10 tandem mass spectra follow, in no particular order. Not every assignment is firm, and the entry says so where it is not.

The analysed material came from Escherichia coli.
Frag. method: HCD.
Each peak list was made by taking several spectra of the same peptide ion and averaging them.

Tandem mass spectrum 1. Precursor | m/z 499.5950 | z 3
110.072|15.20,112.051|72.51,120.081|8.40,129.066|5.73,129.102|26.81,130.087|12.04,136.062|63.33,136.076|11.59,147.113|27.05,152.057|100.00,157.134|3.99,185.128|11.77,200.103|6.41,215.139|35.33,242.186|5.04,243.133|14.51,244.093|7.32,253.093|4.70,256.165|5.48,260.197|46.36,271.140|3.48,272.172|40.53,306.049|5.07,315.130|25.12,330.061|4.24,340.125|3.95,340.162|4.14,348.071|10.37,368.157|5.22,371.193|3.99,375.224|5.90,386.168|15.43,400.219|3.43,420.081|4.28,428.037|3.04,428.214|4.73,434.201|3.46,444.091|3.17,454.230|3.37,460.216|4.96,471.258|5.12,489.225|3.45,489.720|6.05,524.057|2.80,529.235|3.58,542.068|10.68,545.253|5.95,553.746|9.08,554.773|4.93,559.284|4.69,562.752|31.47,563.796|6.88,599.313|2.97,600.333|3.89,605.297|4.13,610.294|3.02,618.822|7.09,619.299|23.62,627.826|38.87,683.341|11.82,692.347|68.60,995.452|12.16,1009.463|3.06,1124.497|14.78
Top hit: IEQLREESHDIK
How sure: confident, 99%
Molecular formula: C63H105N19O23
Theoretical neutral mass: 1495.7631 Da
Cleavages seen: 7 of 11
Order not shown by the fragments: L4-E7, S8-H9
Ions assigned:
110.072,H immonium
129.102,y(1)-H2O+
130.087,y(1)-NH3+
147.113,y(1)+
215.139,a(2)+
242.186,y(2)-H2O+
243.133,b(2)+
260.197,y(2)+
340.125,int(SHD)
371.193,b(3)+
375.224,y(3)+
563.796,y(9)++
599.313,y(5)+
610.294,b(10)-H2O++
618.822,y(10)-H2O++
619.299,b(10)++
627.826,y(10)++
683.341,y(11)-H2O++
692.347,y(11)++

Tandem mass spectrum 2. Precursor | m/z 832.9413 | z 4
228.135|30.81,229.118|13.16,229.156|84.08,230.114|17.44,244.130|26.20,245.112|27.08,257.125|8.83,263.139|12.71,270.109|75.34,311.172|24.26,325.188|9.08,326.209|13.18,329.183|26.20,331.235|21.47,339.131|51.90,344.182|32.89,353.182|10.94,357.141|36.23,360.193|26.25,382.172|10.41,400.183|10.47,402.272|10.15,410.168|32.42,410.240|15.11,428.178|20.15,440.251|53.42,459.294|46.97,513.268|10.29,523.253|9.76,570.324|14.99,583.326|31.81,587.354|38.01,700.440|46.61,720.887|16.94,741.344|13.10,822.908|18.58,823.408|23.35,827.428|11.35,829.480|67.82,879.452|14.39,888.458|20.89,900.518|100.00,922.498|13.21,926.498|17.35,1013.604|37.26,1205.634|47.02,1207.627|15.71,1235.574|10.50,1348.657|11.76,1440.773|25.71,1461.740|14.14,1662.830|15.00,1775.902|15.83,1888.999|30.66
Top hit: INTVMQMAFFHLTQILPGDSALAELQGAIAK
How sure: probable, 90%
Molecular formula: C150H242N38O43S2
Theoretical neutral mass: 3327.7359 Da
Cleavages seen: 13 of 30
Order not shown by the fragments: I1-N2, V4-Q14, P17-A21, I29-K31
Ions assigned:
228.135,b(2)+
230.114,int(TQ)
257.125,int(QGA)
270.109,int(PGD)
311.172,b(3)-H2O+
329.183,b(3)+
331.235,y(3)+
357.141,int(PGDS)
402.272,y(4)+
410.240,b(4)-H2O+
428.178,int(PGDSA)
459.294,y(5)+
570.324,y(6)-NH3+
587.354,y(6)+
700.440,y(7)+
720.887,y(15)++
822.908,b(14)-H2O++
823.408,b(14)-NH3++
829.480,y(8)+
879.452,b(15)-H2O++
888.458,b(15)++
900.518,y(9)+
1013.604,y(10)+
1440.773,y(15)+
1662.830,b(14)+
1775.902,b(15)+
1888.999,b(16)+

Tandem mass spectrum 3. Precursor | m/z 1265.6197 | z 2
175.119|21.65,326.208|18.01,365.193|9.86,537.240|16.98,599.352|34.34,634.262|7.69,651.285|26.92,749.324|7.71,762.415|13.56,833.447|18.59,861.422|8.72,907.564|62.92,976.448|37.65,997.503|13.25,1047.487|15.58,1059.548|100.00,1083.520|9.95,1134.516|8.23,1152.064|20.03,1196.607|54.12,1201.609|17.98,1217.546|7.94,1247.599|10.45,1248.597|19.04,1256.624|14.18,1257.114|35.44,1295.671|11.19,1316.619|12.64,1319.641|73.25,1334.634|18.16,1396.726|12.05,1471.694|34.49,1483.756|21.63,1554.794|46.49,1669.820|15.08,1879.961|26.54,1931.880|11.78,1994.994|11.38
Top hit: INHGDNPLDASTVHPEAYPVVER
How sure: confident, 99%
Molecular formula: C110H168N32O37
Theoretical neutral mass: 2529.2248 Da
Cleavages seen: 15 of 22
Order not shown by the fragments: I1-N2, G4-D5, P7-L8, P15-E16, P19-E22
Ions assigned:
175.119,y(1)+
365.193,b(3)+
537.240,b(5)+
599.352,y(5)+
634.262,b(6)-NH3+
651.285,b(6)+
762.415,y(6)+
833.447,y(7)+
861.422,b(8)+
976.448,b(9)+
997.503,y(18)++
1047.487,b(10)+
1059.548,y(9)+
1083.520,y(20)++
1134.516,b(11)+
1152.064,y(21)++
1196.607,y(10)+
1217.546,b(12)-H2O+
1256.624,prec-H2O++
1257.114,prec-NH3++
1295.671,y(11)+
1316.619,b(13)-H2O+
1334.634,b(13)+
1396.726,y(12)+
1471.694,b(14)+
1483.756,y(13)+
1554.794,y(14)+
1669.820,y(15)+
1879.961,y(17)+
1931.880,b(18)+

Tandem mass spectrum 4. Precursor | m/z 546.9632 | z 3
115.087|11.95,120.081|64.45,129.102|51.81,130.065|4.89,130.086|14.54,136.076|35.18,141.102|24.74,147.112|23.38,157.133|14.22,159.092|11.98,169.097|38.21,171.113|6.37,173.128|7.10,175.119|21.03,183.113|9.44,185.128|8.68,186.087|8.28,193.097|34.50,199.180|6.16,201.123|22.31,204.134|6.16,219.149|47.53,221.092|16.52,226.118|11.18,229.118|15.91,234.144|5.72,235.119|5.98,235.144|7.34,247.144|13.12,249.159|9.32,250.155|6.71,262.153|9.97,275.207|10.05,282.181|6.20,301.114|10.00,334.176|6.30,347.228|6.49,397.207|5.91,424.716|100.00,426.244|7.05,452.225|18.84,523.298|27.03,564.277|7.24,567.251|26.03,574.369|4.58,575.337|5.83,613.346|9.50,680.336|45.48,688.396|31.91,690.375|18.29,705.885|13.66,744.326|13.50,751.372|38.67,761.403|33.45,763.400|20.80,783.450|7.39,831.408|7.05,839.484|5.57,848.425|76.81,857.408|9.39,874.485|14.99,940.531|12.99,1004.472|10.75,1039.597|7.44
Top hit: IDGQWVTHQWLKK
How sure: probable, 90%
Molecular formula: C77H115N21O19
Theoretical neutral mass: 1637.8678 Da
Cleavages seen: 9 of 12
Order not shown by the fragments: G3-Q4, H8-Q9, W10-L11
Ions assigned:
129.102,y(1)-H2O+
130.086,y(1)-NH3+
147.112,y(1)+
159.092,W immonium
201.123,a(2)+
229.118,b(2)+
275.207,y(2)+
574.369,y(4)+
613.346,y(9)++
705.885,y(11)++
763.400,y(12)++
839.484,y(6)+
940.531,y(7)+
1039.597,y(8)+

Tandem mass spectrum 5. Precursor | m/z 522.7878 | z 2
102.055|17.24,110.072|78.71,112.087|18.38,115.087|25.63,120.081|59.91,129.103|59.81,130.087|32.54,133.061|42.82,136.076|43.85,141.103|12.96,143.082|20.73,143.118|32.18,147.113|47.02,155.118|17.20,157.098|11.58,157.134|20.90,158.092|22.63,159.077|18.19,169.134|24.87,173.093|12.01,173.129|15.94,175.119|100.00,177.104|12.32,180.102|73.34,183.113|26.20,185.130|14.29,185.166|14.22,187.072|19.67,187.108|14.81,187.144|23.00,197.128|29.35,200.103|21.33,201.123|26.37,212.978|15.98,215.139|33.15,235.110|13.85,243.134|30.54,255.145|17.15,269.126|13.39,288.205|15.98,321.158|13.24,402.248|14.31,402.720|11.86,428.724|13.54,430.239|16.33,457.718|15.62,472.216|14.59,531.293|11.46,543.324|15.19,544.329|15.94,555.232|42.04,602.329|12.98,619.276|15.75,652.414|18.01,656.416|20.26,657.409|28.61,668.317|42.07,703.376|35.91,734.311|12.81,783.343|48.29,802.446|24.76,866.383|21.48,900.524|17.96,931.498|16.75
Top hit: IEVTAEGIGR
How sure: confident, 99%
Molecular formula: C44H77N13O16
Theoretical neutral mass: 1043.5611 Da
Cleavages seen: 7 of 9
Order not shown by the fragments: G7-G9
Ions assigned:
102.055,E immonium
112.087,R-NH3 immonium
158.092,y(1)-NH3+
175.119,y(1)+
215.139,a(2)+
243.134,b(2)+
402.248,y(4)+
531.293,y(5)+
602.329,y(6)+
703.376,y(7)+
802.446,y(8)+
931.498,y(9)+

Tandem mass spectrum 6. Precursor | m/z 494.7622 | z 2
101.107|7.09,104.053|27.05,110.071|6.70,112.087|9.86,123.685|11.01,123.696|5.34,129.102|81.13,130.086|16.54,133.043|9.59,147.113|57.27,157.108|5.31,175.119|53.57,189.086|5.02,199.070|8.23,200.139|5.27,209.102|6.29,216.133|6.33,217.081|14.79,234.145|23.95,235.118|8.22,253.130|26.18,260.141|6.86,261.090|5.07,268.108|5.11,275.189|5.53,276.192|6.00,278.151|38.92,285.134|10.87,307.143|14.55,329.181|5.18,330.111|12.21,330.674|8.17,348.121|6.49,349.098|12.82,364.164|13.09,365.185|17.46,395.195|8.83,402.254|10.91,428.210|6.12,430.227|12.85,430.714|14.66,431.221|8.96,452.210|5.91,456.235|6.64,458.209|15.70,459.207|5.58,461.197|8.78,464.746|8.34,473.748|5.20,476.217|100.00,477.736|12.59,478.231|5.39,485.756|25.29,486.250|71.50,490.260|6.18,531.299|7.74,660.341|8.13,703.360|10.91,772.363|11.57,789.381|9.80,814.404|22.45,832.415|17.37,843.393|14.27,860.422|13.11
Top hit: KAEEEARR
How sure: confident, 99%
Molecular formula: C39H69N15O15
Theoretical neutral mass: 987.5098 Da
Cleavages seen: 6 of 7
Order not shown by the fragments: A6-R7
Ions assigned:
101.107,a(1)+
112.087,R-NH3 immonium
157.108,y(1)-H2O+
175.119,y(1)+
200.139,b(2)+
285.134,b(5)-H2O++
329.181,b(3)+
330.674,y(5)++
395.195,y(6)++
402.254,y(3)+
430.714,y(7)++
431.221,y(7)++ iso1
485.756,prec-H2O++
486.250,prec-NH3++
531.299,y(4)+
660.341,y(5)+
772.363,y(6)-NH3+
789.381,y(6)+
814.404,b(7)+
843.393,y(7)-NH3+
860.422,y(7)+

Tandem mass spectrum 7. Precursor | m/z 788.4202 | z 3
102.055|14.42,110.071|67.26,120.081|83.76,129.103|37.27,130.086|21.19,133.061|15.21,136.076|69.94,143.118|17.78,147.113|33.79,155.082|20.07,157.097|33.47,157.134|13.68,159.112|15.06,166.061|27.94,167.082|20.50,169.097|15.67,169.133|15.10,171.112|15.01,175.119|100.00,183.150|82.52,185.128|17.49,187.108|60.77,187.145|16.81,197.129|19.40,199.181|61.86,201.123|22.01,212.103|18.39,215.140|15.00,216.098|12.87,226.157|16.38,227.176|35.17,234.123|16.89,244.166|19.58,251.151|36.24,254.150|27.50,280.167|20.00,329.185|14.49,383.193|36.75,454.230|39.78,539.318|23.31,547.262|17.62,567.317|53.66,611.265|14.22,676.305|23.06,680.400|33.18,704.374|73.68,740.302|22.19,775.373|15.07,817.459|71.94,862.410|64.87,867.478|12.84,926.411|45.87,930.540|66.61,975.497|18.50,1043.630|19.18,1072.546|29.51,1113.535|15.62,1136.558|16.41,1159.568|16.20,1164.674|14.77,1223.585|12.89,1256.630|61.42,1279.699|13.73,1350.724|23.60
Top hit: IHPGVEALLLPSPISVEM(+15.99)SAMR
How sure: likely, 70%
Alternative assignments: IHPGVEALLLPSPISVEMSAM(+15.99)R [unlikely, 25%]
The doubt is over which residue is modified.
Ions assigned under the best match:
102.055,E immonium
110.071,H immonium
175.119,y(1)+
251.151,b(2)+
254.150,int(PGV)
383.193,int(PGVE)
454.230,int(PGVEA)
547.262,y(5)-CH4SO+
567.317,int(PGVEAL)
611.265,y(5)+
676.305,y(6)-CH4SO+
704.374,b(7)+
740.302,y(6)+
775.373,y(7)-CH4SO+
817.459,b(8)+
862.410,y(8)-CH4SO+
926.411,y(8)+
930.540,b(9)+
975.497,y(9)-CH4SO+
1043.630,b(10)+
1072.546,y(10)-CH4SO+
1136.558,y(10)+
1159.568,y(11)-CH4SO+
1223.585,y(11)+
1256.630,y(12)-CH4SO+

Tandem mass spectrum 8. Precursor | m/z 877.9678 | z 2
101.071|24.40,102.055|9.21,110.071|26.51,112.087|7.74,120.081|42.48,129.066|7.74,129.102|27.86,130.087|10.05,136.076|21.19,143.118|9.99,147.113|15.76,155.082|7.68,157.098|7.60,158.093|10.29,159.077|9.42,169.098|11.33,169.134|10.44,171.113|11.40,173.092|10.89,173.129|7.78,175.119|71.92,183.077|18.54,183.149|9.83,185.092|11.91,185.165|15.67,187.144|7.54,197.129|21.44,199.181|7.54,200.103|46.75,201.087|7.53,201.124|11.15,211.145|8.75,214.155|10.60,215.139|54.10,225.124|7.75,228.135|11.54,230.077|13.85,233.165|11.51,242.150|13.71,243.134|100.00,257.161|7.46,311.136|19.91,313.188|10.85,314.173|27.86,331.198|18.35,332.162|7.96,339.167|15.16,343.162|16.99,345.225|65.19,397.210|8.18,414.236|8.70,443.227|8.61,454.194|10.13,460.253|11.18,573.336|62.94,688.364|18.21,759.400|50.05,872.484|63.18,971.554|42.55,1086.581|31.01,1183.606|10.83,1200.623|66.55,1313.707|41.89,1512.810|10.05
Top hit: IEAQLNDVIADLDAVR
How sure: confident, 99%
Molecular formula: C75H127N21O27
Theoretical neutral mass: 1753.9210 Da
Cleavages seen: 13 of 15
Order not shown by the fragments: I1-E2, A14-V15
Ions assigned:
101.071,Q immonium
102.055,E immonium
112.087,R-NH3 immonium
143.118,int(AV-CO)
158.093,y(1)-NH3+
171.113,int(AV)
173.092,int(EA-CO)
175.119,y(1)+
183.077,int(EA-H2O)
200.103,int(AQ)
201.087,int(EA)
214.155,int(QL-CO)
215.139,a(2)+
225.124,b(2)-H2O+
228.135,int(LN)
230.077,int(ND)
242.150,int(QL)
243.134,b(2)+
257.161,y(2)-NH3+
313.188,int(AQL)
314.173,b(3)+
343.162,int(LND)
345.225,y(3)+
443.227,y(4)-NH3+
460.253,y(4)+
573.336,y(5)+
688.364,y(6)+
759.400,y(7)+
872.484,y(8)+
971.554,y(9)+
1086.581,y(10)+
1183.606,y(11)-NH3+
1200.623,y(11)+
1313.707,y(12)+
1512.810,y(14)+

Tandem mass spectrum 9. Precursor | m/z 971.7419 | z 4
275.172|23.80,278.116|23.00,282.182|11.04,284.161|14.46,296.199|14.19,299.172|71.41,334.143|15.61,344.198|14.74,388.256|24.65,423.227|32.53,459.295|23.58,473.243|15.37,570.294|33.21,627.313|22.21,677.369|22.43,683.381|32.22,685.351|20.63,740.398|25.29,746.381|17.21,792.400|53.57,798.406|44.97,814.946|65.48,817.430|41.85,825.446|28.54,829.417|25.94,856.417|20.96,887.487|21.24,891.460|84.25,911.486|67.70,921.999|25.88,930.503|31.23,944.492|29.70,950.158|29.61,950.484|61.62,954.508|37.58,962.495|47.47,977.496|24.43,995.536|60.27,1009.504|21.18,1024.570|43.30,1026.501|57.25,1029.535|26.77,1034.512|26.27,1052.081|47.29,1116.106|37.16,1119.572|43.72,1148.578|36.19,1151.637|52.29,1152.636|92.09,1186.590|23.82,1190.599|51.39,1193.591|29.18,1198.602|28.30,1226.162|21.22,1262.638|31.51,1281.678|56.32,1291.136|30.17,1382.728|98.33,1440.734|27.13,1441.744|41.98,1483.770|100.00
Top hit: ISLDEAMASGHVKEQDLVQPFVEGLADIVDM(+15.99)AAIQK
How sure: probable, 90%
Molecular formula: C169H275N43O57S2
Theoretical neutral mass: 3882.9383 Da
Cleavages seen: 16 of 35
Order not shown by the fragments: I1-S9, G10-D16, L17-V18, P20-F21, V22-E23, M31-A32, Q35-K36
Ions assigned:
275.172,y(2)+
296.199,b(3)-H2O+
344.198,int(PFV)
388.256,y(3)+
459.295,y(4)+
473.243,int(PFVE)
677.369,y(6)+
792.400,y(7)+
856.417,b(16)++
891.460,y(8)+
962.495,b(18)++
1026.501,b(19)++
1119.572,y(10)+
1148.578,b(21)++
1190.599,y(11)+
1193.591,b(12)-H2O+
1262.638,b(23)++
1291.136,b(24)++
1440.734,b(27)++
1483.770,y(27)++

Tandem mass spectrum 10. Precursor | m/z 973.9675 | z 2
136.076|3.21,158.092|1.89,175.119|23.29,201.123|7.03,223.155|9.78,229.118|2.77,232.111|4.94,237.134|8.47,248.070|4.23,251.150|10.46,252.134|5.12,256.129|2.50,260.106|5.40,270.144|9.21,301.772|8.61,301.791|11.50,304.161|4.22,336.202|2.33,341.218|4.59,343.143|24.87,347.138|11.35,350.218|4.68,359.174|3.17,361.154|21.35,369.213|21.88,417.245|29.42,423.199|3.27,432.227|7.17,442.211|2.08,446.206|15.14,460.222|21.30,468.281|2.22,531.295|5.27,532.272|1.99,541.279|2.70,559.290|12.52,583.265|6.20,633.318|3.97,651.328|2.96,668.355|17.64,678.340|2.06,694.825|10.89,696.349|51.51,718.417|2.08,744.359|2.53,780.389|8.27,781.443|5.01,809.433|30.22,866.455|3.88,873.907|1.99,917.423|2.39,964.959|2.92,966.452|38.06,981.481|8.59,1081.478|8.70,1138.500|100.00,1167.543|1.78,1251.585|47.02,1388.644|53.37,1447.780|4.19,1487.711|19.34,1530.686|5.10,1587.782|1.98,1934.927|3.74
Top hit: ISC(+57.02)VVHIGDGEFTDIER
How sure: confident, 99%
Molecular formula: C83H131N23O29S
Theoretical neutral mass: 1945.9204 Da
Cleavages seen: 15 of 16
Order not shown by the fragments: G10-E11
Ions assigned:
158.092,y(1)-NH3+
175.119,y(1)+
201.123,b(2)+
223.155,int(HI-CO)
229.118,int(DI)
232.111,int(C(+57.02)V-CO)
237.134,int(VH)
248.070,int(SC(+57.02))
251.150,int(HI)
260.106,int(C(+57.02)V)
304.161,y(2)+
336.202,int(VVH)
343.143,b(3)-H2O+
347.138,int(SC(+57.02)V)
350.218,int(VHI)
359.174,int(C(+57.02)VV)
361.154,b(3)+
417.245,y(3)+
423.199,int(HIGD)
432.227,a(4)+
442.211,b(4)-H2O+
446.206,int(SC(+57.02)VV)
460.222,b(4)+
531.295,a(5)+
532.272,y(4)+
541.279,b(5)-H2O+
559.290,b(5)+
633.318,y(5)+
668.355,a(6)+
678.340,b(6)-H2O+
694.825,y(12)++
696.349,b(6)+
744.359,y(13)++
780.389,y(6)+
781.443,a(7)+
809.433,b(7)+
866.455,b(8)+
873.907,y(15)++
917.423,y(16)++
964.959,prec-H2O++
966.452,y(8)+
981.481,b(9)+
1081.478,y(9)+
1138.500,y(10)+
1167.543,b(11)+
1251.585,y(11)+
1388.644,y(12)+
1487.711,y(13)+
1530.686,b(14)+